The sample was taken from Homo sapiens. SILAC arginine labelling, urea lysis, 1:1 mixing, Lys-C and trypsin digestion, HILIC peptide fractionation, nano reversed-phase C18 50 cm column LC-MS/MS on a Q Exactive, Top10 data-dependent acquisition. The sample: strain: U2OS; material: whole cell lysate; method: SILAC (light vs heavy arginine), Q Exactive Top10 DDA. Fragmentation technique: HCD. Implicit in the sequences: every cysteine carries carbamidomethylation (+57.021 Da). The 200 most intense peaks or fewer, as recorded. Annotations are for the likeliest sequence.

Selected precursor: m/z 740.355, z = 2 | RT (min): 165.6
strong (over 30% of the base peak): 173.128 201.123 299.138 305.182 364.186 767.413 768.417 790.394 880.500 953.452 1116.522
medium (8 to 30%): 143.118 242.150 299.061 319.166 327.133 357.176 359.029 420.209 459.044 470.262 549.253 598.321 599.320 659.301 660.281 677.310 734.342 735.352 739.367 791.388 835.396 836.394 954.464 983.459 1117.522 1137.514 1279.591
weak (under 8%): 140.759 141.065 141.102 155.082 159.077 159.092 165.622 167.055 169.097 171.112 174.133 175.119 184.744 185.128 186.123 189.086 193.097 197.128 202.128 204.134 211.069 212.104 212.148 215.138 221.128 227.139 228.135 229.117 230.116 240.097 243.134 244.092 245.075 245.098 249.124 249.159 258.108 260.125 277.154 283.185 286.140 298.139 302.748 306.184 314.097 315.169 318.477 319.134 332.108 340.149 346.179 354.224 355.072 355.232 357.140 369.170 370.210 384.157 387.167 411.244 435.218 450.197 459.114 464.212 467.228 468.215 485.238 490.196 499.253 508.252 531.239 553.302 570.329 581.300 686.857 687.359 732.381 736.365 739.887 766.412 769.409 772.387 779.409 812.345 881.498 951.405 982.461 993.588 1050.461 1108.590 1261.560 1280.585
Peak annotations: 204.134: y2 | 305.182: y3 | 420.209: y4 | 549.253: y5 | 677.310: y6 | 790.394: y7 | 953.452: y8 | 1116.522: y9 | 1279.591: y10 | 201.123: b2 | 364.186: b3 | 186.123: y2-H2O | 531.239: y5-H2O | 659.301: y6-H2O | 660.281: y6-NH3 | 772.387: y7-H2O | 346.179: b3-H2O | 173.128: a2 | 490.196: YYY internal | 174.133: a2 iso1 | 202.128: b2 iso1 | 306.184: y3 iso1 | 954.464: y8 iso1 | 1117.522: y9 iso1 | 1280.585: y10 iso1
Peptide: SLYYYIQQ(deam)DTKG
Estimated confidence: almost certain
Could also be: none close
Mods: deamidation on Q8 | Chemical formula: C68H98N14O23 | Calculated monoisotopic mass: 1478.6929 Da | Share of listed intensity explained: 37% | Residues the ladder does not order: S1-L2, K11-G12